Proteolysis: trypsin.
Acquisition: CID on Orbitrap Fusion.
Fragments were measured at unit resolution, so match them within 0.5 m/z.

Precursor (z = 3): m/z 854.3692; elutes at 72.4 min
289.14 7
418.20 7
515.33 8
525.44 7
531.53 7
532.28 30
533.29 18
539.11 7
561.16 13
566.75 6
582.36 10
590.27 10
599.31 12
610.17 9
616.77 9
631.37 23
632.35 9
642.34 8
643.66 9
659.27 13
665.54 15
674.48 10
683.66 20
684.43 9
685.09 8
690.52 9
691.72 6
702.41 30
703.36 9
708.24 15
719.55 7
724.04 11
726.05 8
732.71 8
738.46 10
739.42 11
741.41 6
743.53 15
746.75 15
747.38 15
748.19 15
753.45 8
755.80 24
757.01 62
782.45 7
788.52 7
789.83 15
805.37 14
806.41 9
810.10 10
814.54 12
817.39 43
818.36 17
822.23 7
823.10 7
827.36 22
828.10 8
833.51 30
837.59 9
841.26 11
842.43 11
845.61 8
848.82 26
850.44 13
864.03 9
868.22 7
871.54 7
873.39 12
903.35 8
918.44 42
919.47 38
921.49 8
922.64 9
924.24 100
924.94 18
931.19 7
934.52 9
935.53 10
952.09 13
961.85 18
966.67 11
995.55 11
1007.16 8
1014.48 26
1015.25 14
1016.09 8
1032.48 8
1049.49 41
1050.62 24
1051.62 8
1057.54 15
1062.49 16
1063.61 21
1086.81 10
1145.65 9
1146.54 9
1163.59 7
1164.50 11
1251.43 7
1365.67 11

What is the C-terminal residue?
Arginine (R).

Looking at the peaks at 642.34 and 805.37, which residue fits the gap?
The spacing of 163.03 matches tyrosine (Y), whose residue mass is 163.06.

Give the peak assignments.
289.14 = y2 +NR; 418.20 = y3 +E; 532.28 = y4 +N; 631.37 = y5 +V; 702.41 = y6 +A; 817.39 = y7 +D; 918.44 = y8 +T; 1049.49 = y9 +M; 525.44 = y9++; 814.54 = y14++; 642.34 = b5; 805.37 = b6 +Y; 934.52 = b7 +E; 1062.49 = b8 +Q; 1163.59 = b9 +T; 582.36 = b9++; 1365.67 = b11 +SD; 683.66 = b11++; 757.01 = b12++ +M(ox); 822.23 = b13++ +M; 1032.48 = y9-NH3; 741.41 = y13-H2O++; 1146.54 = b9-NH3; 616.77 = b10-H2O++; 674.48 = b11-H2O++; 864.03 = b14-H2O++; 921.49 = b15-H2O++; 1063.61 = b18-H2O++; 632.35 = y5 isotope; 703.36 = y6 isotope; 806.41 = b6 isotope; 818.36 = y7 isotope; 1050.62 = y9 isotope

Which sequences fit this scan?
ELVHYYEQTSDM(ox)MTDAVNENR
Match confidence: 95%
Competing matches: -

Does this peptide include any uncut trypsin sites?
No.

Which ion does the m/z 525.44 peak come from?
The peak at m/z 525.44 is the ion y9++, which here means the last 9 residues (MTDAVNENR), charge 2+.